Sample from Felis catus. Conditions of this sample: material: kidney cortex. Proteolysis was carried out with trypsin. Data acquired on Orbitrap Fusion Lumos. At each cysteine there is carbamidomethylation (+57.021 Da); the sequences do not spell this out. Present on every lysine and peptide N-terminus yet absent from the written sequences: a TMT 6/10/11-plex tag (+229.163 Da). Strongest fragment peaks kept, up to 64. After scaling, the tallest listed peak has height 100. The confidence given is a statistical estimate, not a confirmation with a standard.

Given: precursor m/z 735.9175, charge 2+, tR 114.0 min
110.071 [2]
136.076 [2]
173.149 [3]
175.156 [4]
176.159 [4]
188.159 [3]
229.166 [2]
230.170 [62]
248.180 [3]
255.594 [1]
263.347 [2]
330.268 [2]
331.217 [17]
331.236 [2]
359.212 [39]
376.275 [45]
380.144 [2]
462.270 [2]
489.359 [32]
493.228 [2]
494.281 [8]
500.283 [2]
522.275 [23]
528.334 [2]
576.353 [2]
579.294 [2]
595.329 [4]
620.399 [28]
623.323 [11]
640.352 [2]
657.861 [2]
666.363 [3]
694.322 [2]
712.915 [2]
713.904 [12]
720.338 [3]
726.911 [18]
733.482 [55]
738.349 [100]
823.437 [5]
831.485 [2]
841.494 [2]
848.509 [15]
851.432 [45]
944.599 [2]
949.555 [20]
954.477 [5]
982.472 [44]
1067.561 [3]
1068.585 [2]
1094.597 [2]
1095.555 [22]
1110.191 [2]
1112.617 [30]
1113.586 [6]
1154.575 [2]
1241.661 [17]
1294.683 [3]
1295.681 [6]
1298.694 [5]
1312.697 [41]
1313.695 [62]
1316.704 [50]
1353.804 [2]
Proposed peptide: EYTDLMLK
Assignment confidence: 0.99
Competing matches: none
Mods: only the fixed ones; Chemical formula: C61[13C]8H113N11[15N]2O19S; Calculated monoisotopic mass: 1469.8205 Da; Share of listed intensity explained: 71%; Bond coverage: 7 of 7; Source protein: Calbindin (CALB1, A0ABI7YP69); Protein's organism: Felis catus; Cleavage: one end was not made by the enzyme; Order not fixed by the main ion series: none
Peak identities:
136.08 → imm(Y)
230.17 → cleaved tag
331.22 → a1
359.21 → b1
376.28 → y1
380.14 → int YTD
489.36 → y2
493.23 → int YTDL
494.28 → a2
522.28 → b2
595.33 → a3
620.40 → y3
623.32 → b3
720.34 → b4-H2O
726.91 → prec-H2O^2+
733.48 → y4
738.35 → b4
823.44 → a5
831.49 → y5-NH3
848.51 → y5
851.43 → b5
949.56 → y6
954.48 → a6
982.47 → b6
1067.56 → a7
1095.56 → b7
1112.62 → y7